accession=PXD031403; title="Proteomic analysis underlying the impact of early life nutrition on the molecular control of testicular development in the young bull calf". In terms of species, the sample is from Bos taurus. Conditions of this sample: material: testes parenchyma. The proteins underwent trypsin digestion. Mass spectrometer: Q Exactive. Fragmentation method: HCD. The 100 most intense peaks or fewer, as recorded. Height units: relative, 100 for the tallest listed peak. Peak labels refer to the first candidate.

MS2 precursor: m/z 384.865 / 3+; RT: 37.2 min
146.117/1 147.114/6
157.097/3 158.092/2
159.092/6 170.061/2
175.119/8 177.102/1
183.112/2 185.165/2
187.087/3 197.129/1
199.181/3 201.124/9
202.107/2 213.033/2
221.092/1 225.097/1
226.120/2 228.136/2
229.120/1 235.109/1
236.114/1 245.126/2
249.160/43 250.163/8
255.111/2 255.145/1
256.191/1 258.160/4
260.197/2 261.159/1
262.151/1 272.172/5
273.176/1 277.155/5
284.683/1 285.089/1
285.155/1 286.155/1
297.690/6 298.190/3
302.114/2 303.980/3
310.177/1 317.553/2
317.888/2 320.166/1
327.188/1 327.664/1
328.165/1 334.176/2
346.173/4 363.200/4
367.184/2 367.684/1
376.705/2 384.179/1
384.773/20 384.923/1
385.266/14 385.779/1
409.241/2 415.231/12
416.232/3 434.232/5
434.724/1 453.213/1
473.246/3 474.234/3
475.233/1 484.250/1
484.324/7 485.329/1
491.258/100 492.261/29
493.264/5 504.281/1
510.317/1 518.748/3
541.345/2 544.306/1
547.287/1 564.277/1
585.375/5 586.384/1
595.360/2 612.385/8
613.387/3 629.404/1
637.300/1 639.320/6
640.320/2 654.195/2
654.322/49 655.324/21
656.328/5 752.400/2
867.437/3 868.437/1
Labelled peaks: 147.11 (y1+ +K), 261.16 (y2+ +N), 415.23 (y4+ +PG), 639.32 (y6+ +SH), 320.17 (y6++), 752.40 (y7+ +I), 376.71 (y7++), 867.44 (y8+ +D), 518.75 (y9-NH3++), 258.16 (a2+), 159.09 (immonium W), 416.23 (y4+ isotope), 640.32 (y6+ isotope), 868.44 (y8+ isotope)
ID: VWDISHPGNK
ID confidence: strong
Also possible: none in contention
Modified residues: none | Molecular formula: C52H77N15O15 | Backbone bonds with an ion: 6 of 9 | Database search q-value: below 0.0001 | Order taken from the database: V1-W2, S5-H6, P7-G8